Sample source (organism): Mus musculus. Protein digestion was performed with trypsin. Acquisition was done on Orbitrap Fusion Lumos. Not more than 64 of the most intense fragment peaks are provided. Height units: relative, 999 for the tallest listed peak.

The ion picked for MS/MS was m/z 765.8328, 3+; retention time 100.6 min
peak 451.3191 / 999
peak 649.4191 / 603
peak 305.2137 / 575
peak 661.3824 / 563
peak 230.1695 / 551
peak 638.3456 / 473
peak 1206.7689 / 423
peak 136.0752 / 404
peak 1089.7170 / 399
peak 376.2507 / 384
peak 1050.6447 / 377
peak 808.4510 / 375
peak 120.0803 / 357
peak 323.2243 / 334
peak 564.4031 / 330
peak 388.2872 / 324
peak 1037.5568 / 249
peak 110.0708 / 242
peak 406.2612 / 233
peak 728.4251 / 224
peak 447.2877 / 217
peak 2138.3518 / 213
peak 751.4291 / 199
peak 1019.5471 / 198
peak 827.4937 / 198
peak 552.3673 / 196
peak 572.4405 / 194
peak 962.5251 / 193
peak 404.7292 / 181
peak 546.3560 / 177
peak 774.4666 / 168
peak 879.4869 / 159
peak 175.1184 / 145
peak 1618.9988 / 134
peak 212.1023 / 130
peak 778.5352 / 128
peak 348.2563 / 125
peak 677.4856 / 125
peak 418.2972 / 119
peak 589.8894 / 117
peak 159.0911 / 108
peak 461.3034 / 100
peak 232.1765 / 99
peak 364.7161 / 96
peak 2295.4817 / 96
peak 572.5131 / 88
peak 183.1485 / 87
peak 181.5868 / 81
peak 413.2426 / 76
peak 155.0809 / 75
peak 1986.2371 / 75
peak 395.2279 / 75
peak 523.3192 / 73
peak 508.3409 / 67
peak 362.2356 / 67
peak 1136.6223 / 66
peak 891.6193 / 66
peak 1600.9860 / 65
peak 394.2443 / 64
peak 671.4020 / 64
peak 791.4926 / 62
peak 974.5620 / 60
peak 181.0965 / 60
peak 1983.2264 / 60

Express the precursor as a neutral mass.
With 1.00728 as the proton mass, (m/z − 1.00728) × 3 = 2294.477 Da.

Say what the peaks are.
- y1 +K(tmtpro), 451.3191
- y2 +I, 564.4031
- y3 +I, 677.4856
- y4 +T, 778.5352
- y5 +L, 891.6193
- y7 +PT, 1089.7170
- b1 +(tmtpro)-A, 376.2507
- b2 +A, 447.2877
- b3 +V, 546.3560
- b4 +D, 661.3824
- b5 +L, 774.4666
- b6 +K(tmtpro), 1206.7689
- b10, 1618.9988
- b10-H2O, 1600.9860
- a1, 348.2563
- precursor, 2295.4817
- whole tag, 305.2137

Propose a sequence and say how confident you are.
(tmtpro)-AAVDLK(tmtpro)PTLTIIK(tmtpro), probability 99%